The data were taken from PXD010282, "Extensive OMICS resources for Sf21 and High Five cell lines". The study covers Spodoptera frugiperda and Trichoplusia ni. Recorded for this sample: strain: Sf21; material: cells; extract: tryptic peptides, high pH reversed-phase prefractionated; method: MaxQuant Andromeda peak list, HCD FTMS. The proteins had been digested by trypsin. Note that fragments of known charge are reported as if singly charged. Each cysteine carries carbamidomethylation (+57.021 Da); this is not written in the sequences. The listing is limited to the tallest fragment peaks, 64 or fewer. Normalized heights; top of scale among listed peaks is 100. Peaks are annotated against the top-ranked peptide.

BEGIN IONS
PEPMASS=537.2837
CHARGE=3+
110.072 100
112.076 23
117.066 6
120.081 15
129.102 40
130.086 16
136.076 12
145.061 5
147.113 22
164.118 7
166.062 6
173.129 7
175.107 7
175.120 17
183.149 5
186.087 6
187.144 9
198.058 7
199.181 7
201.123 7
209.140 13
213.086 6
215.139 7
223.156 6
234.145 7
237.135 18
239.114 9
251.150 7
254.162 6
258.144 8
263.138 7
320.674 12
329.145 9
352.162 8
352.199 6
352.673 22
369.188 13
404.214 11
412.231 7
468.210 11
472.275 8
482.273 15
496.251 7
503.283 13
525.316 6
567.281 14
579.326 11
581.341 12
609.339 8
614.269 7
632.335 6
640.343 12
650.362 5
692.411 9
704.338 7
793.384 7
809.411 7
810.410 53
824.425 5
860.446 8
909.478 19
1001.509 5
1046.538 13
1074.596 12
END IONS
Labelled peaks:
m/z 147.113: y_1 +K
m/z 412.231: y_3 +HQ
m/z 525.316: y_4 +L
m/z 640.343: y_5 +D
m/z 320.674: y_5++
m/z 1001.509: y_8 +ITM(ox)
m/z 145.061: b_2 +SG
m/z 258.144: b_3 +L
m/z 496.251: b_5 +TH
m/z 609.339: b_6 +I
m/z 129.102: y_1-H2O
m/z 130.086: y_1-NH3
m/z 824.425: y_7-CH4SO
m/z 117.066: a_2
m/z 581.341: a_6
m/z 352.199: int(LTH)
m/z 110.072: imm. H
Hits:
* SGLTHIITM(ox)DLHQK: firm
Modifications: oxidation on M9 | Monoisotopic mass: 1608.8294 Da | Precursor error: -0.1 ppm | Explained intensity: 35% | Bond coverage: 8 of 13 | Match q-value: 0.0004